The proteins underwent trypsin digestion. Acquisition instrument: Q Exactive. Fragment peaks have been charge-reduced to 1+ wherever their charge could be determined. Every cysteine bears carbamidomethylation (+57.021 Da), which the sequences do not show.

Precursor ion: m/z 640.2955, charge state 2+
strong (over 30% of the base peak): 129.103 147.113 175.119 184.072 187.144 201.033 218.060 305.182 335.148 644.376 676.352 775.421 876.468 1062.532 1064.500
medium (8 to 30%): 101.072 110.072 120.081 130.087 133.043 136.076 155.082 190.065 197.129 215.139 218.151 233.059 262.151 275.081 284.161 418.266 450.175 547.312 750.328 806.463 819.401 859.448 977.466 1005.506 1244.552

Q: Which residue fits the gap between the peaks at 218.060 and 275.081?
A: Observed 57.021, residue mass 57.021, matched to glycine (G).

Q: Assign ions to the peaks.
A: 147.113 (y(1) +K), 218.151 (y(2) +A), 305.182 (y(3) +S), 418.266 (y(4) +L), 547.312 (y(5) +E), 676.352 (y(6) +E), 775.421 (y(7) +V), 876.468 (y(8) +T), 1005.506 (y(9) +E), 1062.532 (y(10) +G), 218.060 (b(2) +GC), 275.081 (b(3) +G), 129.103 (y(1)-H2O), 130.087 (y(1)-NH3), 859.448 (y(8)-NH3), 190.065 (a(2)), 133.043 (imm(C(cam)))

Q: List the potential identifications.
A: GCGETVEELSAK
Chance of being right: 99%
Other candidates: -

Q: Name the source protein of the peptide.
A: C2HC/C3H-type domain-containing protein (Tb10.05.0060, Q388N7), residues 464 to 475.